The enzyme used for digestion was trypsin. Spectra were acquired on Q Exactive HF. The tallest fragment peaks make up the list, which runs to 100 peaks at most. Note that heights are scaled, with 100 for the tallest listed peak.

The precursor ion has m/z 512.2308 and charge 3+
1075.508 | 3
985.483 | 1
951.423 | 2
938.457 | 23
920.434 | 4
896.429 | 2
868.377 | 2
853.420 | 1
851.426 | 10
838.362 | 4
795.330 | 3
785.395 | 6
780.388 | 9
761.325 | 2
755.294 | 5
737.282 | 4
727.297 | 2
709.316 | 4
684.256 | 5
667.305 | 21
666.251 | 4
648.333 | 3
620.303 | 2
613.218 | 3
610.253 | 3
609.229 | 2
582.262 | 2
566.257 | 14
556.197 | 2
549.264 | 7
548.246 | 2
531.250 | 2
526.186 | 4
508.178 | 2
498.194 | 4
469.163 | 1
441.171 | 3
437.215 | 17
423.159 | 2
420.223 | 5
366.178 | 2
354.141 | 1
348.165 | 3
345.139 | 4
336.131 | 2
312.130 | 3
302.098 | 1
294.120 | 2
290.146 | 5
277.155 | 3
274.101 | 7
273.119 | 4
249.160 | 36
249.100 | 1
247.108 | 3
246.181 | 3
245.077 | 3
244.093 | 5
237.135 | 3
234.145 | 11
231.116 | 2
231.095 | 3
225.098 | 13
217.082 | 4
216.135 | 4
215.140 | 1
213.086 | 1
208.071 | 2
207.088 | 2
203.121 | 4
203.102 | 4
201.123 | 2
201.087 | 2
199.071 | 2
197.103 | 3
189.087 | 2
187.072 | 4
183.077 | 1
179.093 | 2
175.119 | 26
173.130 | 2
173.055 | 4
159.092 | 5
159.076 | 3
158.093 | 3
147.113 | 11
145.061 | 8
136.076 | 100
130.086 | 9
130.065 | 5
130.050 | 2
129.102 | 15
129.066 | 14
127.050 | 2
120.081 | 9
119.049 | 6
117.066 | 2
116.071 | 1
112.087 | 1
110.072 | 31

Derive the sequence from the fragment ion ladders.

For precursor m/z 512.2308 and charge 3+: neutral mass 1533.671 Da.

The y-ion series, read from the C-terminus, with a start of 19.018 (water plus a proton):
y1 175.119: +156.101 = R
y2 290.146: +115.027 = D
y3 437.215: +147.069 = F
y4 566.257: +129.042 = E
y5 667.305: +101.048 = T
y6 780.388: +113.083 = L/I
y7 851.426: +71.038 = A
y8 938.457: +87.031 = S
y9 1075.508: +137.051 = H
Interval from the last y ion to the full peptide (MH+): 459.17 = residues not identified by this step

b series (read from the N-terminus; start 1.007, a proton):
b ion 129.066: +128.059 = a mass that would fit Q, or A + G
b ion 244.093: +115.027 = D
b ion 684.256: +440.163 = residues not identified by this step
b ion 755.294: +71.038 = A
b ion 868.377: +113.083 = L/I

Given the precursor mass, the b ion at 244.093 and the y ion at 1075.508 break bonds that are 216.08 apart: a mass that would fit D + T, or E + S

Reading, N- to C-terminus: [128.059]D[216.08]HSALTEFDR (unresolved stretches are given as masses). L stands for leucine or isoleucine, which have the same mass.

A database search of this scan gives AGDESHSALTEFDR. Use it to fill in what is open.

Gap 128.059 -> AG (128.059)
Gap 216.08 -> ES (216.075)
Its calculated mass is 1533.670 Da, and the precursor gives 1533.671.

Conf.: 0.99
Labelled peaks: 110.072 (imm(H)); 112.087 (imm(R-NH3)); 120.081 (imm(F)); 129.066 (b2); 158.093 (y1-NH3); 175.119 (y1); 244.093 (b3); 273.119 (y2-NH3); 290.146 (y2); 294.120 (internal SHS-H2O); 302.098 (internal GDE); 312.130 (internal SHS); 336.131 (internal ESH-H2O); 354.141 (internal ESH); 437.215 (y3); 441.171 (internal ESHS); 548.246 (y4-H2O); 566.257 (y4); 666.251 (b7-H2O); 667.305 (y5); 684.256 (b7); 727.297 (a8); 737.282 (b8-H2O); 755.294 (b8); 780.388 (y6); 851.426 (y7); 868.377 (b9); 938.457 (y8); 951.423 (b10-H2O); 1075.508 (y9)
Probably mixed in: YLSGEAQHVEWSK (3+), giving 147.113 (y1); 234.145 (y2); 277.155 (b2); 420.223 (y3); 549.264 (y4); 648.333 (y5); 785.395 (y6)